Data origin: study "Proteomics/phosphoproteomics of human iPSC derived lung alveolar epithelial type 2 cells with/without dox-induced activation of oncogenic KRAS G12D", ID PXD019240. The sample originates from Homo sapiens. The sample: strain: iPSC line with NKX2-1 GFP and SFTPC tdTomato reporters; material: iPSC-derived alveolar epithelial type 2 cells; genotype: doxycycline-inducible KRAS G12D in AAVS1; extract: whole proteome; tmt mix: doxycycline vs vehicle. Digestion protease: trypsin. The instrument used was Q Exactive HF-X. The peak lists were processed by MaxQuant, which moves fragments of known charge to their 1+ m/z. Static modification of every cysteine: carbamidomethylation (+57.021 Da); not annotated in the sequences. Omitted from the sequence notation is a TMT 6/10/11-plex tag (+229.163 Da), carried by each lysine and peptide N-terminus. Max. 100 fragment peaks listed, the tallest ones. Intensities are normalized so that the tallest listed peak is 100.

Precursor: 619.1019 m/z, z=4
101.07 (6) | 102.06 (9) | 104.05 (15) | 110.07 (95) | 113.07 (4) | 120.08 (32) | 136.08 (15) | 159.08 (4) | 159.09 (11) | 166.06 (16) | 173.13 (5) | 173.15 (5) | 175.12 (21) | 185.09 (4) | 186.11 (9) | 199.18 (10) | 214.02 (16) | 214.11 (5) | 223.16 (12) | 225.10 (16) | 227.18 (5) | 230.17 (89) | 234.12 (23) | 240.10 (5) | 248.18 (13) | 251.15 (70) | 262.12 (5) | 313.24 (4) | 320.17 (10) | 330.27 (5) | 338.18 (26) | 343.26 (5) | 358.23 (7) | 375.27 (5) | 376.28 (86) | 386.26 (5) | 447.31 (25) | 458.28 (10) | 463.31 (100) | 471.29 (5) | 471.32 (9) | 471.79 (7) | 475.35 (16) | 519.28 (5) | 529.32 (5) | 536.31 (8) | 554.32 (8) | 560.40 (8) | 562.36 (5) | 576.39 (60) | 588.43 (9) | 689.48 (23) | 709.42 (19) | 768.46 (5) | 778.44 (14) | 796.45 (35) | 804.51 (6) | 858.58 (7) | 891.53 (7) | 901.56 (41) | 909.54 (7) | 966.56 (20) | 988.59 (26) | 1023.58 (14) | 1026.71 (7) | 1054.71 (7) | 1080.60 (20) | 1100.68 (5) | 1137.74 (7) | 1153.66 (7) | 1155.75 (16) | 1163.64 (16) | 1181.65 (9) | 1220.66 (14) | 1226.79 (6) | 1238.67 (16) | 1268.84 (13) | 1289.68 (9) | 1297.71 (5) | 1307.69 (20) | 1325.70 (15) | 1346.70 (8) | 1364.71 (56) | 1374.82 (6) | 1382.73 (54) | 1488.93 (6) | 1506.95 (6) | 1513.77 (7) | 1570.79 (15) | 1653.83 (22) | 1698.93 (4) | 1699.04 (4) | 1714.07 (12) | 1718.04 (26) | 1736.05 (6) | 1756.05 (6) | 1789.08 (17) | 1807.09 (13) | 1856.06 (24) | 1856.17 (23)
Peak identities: 376.28 y1, 463.31 y2, 576.39 y3, 689.48 y4, 358.23 b1, 471.32 b2, 709.42 b4, 796.45 b5, 909.54 b6, 966.56 b7, 1023.58 b8, 1080.60 b9, 1181.65 b10, 1238.67 b11, 1325.70 b12, 1382.73 b13, 1513.77 b14, 1570.79 b15, 223.16 y2-18^2+, 778.44 b5-18, 891.53 b6-18, 1163.64 b10-18, 1220.66 b11-18, 1307.69 b12-18, 1364.71 b13-18, 1653.83 b16-18, 768.46 a5, 1153.66 a10, 1297.71 a12, 159.08 internal-GT, 199.18 internal-LL-28, 225.10 internal-HS, 227.18 internal-LL, 320.17 internal-HSL-18, 338.18 internal-HSL, 101.07 Q immonium, 104.05 M immonium, 110.07 H immonium, 230.17 whole tag
Shortlist:
- QLTHSLGGGTGSGMGTLLISK 65%
- QLTHSLGGGTGSGMGTLLLSK 30%
Observed mass: 2472.378 Da